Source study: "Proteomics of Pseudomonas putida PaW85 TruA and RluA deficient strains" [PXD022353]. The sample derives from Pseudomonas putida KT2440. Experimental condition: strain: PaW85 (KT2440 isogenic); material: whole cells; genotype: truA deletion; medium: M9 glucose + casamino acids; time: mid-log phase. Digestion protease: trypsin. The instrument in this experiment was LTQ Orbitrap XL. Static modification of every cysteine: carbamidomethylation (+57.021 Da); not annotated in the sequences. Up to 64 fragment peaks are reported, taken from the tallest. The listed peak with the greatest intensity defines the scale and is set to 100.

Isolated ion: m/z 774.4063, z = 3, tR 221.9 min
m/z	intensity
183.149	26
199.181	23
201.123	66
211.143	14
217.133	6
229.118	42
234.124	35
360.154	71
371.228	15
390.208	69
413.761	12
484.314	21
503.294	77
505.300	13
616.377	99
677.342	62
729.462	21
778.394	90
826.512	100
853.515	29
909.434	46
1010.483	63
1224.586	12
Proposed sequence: LLSGLLAGQPFDVTMTGDASLSK
Assignment confidence: high, 90%
Runners-up: none
Mods: none
Molecular formula: C102H169N25O34S
Calculated mass: 2320.1984 Da
Precursor mass error: -0.6 ppm
Share of listed intensity explained: 44%
Bonds covered: 9 of 22
Peak identities: a2 = 199.181 | int PFD = 360.154 | b4 = 371.228 | b5 = 484.314 | y5 = 505.300 | y7 = 677.342 | y8 = 778.394 | b9 = 853.515 | y9 = 909.434 | y10 = 1010.483 | y12 = 1224.586